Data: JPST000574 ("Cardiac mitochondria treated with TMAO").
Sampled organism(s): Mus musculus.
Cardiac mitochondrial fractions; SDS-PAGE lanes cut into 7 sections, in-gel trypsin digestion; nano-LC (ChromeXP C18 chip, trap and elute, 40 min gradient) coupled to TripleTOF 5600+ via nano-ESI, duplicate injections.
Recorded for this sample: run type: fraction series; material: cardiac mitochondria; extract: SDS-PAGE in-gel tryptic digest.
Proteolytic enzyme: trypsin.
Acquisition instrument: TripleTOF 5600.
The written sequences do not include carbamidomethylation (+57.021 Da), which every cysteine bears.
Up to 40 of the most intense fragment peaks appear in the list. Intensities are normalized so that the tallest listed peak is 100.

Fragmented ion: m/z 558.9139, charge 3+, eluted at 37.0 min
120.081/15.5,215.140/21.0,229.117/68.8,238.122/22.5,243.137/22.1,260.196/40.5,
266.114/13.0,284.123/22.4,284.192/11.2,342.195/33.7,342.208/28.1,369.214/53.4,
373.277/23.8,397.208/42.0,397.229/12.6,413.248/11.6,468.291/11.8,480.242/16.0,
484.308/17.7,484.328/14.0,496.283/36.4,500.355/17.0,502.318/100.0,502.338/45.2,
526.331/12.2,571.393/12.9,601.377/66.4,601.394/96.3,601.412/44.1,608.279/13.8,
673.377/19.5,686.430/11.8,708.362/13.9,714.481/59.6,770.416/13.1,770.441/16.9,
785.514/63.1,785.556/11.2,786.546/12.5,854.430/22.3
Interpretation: SCTNESAAFVQAMMK
Estimated confidence: about even, 60%
Alternative assignments: nothing close
Precursor neutral mass: 1673.720 Da
Annotation:
854.430 y7
120.081 Imm-F
608.279 y5